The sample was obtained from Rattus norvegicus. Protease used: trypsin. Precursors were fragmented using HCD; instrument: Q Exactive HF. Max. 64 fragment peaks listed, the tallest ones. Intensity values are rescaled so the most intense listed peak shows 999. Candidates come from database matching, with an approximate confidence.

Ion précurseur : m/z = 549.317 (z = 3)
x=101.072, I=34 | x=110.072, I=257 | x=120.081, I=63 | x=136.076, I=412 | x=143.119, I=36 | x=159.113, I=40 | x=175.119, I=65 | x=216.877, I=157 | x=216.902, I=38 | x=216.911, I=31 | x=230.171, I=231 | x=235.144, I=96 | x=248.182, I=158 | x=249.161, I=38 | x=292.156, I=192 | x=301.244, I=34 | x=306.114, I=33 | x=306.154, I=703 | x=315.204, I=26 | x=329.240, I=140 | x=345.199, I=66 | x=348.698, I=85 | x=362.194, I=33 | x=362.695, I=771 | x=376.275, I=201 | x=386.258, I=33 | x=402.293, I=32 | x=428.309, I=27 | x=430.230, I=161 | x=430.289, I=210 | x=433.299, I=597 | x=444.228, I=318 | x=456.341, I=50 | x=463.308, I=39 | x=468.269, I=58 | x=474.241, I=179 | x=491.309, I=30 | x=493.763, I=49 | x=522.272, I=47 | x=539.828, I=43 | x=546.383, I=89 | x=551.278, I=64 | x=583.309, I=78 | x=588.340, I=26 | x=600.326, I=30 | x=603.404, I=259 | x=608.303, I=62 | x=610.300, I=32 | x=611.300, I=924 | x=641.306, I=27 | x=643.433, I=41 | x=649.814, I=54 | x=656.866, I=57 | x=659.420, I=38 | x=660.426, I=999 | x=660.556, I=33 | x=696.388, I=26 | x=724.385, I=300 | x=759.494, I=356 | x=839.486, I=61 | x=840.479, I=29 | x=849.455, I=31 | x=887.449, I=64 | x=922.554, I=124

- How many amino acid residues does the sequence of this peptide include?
  Residues: 11.

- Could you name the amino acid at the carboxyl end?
  K = lysine.

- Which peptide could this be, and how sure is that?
  (tmt)-DEHLYVGGLGK(tmt)
Est. probability: 99%
Not ruled out: n/a

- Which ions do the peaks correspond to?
  660.426 is y5; 611.300 is b3; 362.695 is b4++; 306.154 is b3++; 433.299 is y2; 136.076 is Imm-Y; 759.494 is y6; 444.228 is b5++; 724.385 is b4; 603.404 is y4; 110.072 is Imm-H; 230.171 is intact tag; 376.275 is y1; 474.241 is b2; 922.554 is y7; 546.383 is y3; 583.309 is a3; 345.199 is b1; 887.449 is b5; 493.763 is b6++; 522.272 is b7++; 696.388 is a4